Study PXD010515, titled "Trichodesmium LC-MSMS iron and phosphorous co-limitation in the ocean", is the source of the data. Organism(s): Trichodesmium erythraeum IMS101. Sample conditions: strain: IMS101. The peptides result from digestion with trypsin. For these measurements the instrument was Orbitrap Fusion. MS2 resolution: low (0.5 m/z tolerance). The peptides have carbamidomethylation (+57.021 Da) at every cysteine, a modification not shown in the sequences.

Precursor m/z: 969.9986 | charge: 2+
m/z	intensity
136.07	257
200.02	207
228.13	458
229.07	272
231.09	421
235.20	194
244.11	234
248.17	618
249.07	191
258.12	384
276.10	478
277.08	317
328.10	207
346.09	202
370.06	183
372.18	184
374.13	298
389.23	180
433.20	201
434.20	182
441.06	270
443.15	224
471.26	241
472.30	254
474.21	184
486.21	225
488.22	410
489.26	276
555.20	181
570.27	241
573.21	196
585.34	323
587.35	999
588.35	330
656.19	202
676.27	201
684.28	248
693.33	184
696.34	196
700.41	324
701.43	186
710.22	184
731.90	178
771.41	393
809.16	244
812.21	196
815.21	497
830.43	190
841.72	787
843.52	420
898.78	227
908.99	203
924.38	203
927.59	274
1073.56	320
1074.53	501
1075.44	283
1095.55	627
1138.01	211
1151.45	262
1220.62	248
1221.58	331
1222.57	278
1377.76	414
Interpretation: QFINSEFSSQAIVNNIK 99%
Chemical formula: C86H135N23O28; Monoisotopic mass: 1937.9847 Da
Peaks accounted for: 248.17 a2, 258.12 b2-H2O, 276.10 b2, 372.18 b3-NH3, 374.13 y3, 389.23 b3, 471.26 y4-NH3, 486.21 b4-NH3, 488.22 y4, 570.27 y5-NH3, 573.21 b5-NH3, 587.35 y5, 588.35 y5+i, 700.41 y6, 701.43 y6+i, 771.41 y7, 1073.56 y10, 1151.45 b10-NH3, 1220.62 y11, 1221.58 b11-H2O, 1222.57 b11-H2O+i